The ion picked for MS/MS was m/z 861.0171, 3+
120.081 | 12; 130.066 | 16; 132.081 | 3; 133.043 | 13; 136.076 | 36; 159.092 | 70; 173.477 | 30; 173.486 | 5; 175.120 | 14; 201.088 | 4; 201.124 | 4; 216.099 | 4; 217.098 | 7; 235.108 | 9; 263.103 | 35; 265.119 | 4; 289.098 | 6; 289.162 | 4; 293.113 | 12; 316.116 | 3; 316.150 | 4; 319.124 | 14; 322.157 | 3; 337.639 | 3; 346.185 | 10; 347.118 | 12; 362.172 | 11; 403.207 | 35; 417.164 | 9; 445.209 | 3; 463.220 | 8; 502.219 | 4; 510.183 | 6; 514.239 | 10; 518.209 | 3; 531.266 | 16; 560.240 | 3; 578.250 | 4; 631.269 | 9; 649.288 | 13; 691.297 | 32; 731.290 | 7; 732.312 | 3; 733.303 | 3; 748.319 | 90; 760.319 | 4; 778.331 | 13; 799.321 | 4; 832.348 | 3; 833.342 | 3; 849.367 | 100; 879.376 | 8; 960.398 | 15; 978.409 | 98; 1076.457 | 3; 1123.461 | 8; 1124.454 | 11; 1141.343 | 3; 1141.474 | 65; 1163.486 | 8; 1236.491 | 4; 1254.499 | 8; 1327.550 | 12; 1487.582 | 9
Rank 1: FDVTDAETSQC[+57.0215]WYETGC[+57.0215]QGGNR (prob. 0.99)
Chemical formula: C106H153N31O41S2; Precursor mass error: +0.5 ppm; Share of listed intensity explained: 90%; Bond coverage: 19 of 21; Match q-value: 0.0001; Source protein: Adenylylsulphate reductase, beta subunit (aprB, Q72DT3); Residues: 146-167; Stretches of unproven order: F1-D2, S9-Q10
Identified fragments: 120.081 (Imm-F); 133.043 (Imm-C(cam)); 136.076 (Imm-Y); 159.092 (Imm-W); 175.120 (y1); 201.088 (internal-AE); 201.124 (internal-VT); 216.099 (internal-SQ); 235.108 (a2); 263.103 (b2); 265.119 (internal-YE-CO); 289.098 (internal-QC[+57.0215]); 289.162 (y2); 293.113 (internal-YE); 316.116 (internal-DAE); 316.150 (internal-DVT); 319.124 (internal-C[+57.0215]W-CO); 337.639 (y6-NH3++); 346.185 (y3); 347.118 (internal-C[+57.0215]W); 362.172 (b3); 403.207 (y4); 417.164 (internal-TDAE); 445.209 (b4-H2O); 463.220 (b4); 510.183 (internal-C[+57.0215]WY); 514.239 (y5-NH3); 531.266 (y5); 560.240 (b5-H2O); 578.250 (b5); 631.269 (b6-H2O); 649.288 (b6); 691.297 (y6); 731.290 (y7-NH3); 748.319 (y7); 760.319 (b7-H2O); 778.331 (b7); 799.321 (y13-H2O++); 849.367 (y8); 879.376 (b8); 960.398 (y9-H2O); 978.409 (y9); 1076.457 (b10-H2O); 1123.461 (y10-H2O); 1124.454 (y10-NH3); 1141.474 (y10); 1236.491 (b11-H2O); 1254.499 (b11); 1327.550 (y11); 1487.582 (y12)

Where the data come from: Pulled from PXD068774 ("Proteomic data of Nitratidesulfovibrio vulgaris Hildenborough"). Species: Nitratidesulfovibrio vulgaris str. Hildenborough. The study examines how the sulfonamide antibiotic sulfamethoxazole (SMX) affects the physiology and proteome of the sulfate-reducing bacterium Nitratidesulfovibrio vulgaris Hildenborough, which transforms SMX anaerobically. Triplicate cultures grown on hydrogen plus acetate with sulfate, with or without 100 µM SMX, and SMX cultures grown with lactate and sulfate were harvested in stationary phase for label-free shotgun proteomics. Sample details: strain: Hildenborough DSM 644; material: whole cell pellet; treatment: no sulfamethoxazole; dose: 0 µM; medium: hydrogen, acetate, sulfate; time: day 31, late stationary phase; extract: tryptic digest of crude extract. Enzymatic digestion was performed using trypsin. Instrument and fragmentation method: Orbitrap Fusion, HCD.